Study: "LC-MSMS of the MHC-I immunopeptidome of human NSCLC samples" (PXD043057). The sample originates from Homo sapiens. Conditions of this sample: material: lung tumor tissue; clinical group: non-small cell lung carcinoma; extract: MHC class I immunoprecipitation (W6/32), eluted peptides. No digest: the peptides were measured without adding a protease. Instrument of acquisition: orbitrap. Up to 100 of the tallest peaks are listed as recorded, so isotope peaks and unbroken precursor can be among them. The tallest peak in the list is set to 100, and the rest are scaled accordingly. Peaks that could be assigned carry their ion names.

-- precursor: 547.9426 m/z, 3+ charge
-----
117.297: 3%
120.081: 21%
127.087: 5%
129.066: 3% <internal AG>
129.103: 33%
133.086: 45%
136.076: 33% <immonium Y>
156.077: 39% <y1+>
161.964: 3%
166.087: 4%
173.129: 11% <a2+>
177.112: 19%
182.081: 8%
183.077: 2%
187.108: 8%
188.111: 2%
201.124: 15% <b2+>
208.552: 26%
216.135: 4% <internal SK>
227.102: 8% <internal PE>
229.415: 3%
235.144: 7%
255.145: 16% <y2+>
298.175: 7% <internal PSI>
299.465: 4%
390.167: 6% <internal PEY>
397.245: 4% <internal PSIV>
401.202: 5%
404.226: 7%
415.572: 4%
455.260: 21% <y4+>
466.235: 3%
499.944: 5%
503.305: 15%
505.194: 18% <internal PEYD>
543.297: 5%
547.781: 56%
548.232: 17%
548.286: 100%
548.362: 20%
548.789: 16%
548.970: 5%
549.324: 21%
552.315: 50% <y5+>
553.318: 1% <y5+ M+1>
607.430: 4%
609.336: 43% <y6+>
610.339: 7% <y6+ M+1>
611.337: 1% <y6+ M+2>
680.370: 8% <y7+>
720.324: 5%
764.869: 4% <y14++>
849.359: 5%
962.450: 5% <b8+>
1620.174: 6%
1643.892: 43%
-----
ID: ISKPEYDEAGPSIVH
P(correct): 0.99
Close rivals: -
Modified residues: none | Formula: C73H112N18O25 | Precursor error: +0.8 ppm | Matched intensity: 36% | Precursor neutral mass: 1640.806 Da